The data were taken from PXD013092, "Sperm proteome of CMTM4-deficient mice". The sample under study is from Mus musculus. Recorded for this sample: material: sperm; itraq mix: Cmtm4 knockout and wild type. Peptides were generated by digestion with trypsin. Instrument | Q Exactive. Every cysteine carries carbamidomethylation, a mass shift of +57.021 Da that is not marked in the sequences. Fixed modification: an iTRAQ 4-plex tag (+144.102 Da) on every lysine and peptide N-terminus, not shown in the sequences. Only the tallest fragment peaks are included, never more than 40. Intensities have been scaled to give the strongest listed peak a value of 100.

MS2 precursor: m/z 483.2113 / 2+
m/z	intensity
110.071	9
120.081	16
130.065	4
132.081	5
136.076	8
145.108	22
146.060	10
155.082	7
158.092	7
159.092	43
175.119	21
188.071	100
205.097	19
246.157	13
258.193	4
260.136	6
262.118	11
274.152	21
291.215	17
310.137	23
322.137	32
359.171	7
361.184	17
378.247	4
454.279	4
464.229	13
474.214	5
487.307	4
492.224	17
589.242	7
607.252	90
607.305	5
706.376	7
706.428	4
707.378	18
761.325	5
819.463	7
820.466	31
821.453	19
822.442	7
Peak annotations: 205.10 y1 +W; 262.12 y2 +G; 359.17 y3 +P; 274.15 b1 +E; 361.18 b2 +S; 492.22 b3 +M; 607.25 b4 +D; 761.33 b6 +PG; 589.24 b4-H2O; 246.16 a1; 464.23 a3; 159.09 imm. W; 145.11 cleaved tag
Interpretation: ESMDPGW (confidence 0.99)
Theoretical neutral mass: 964.4082 Da; Precursor error: -0.2 ppm; Bonds covered: 6 of 6; Protein's organism: Mus musculus; Measured neutral mass: 964.408 Da; Order not fixed by the main ion series: none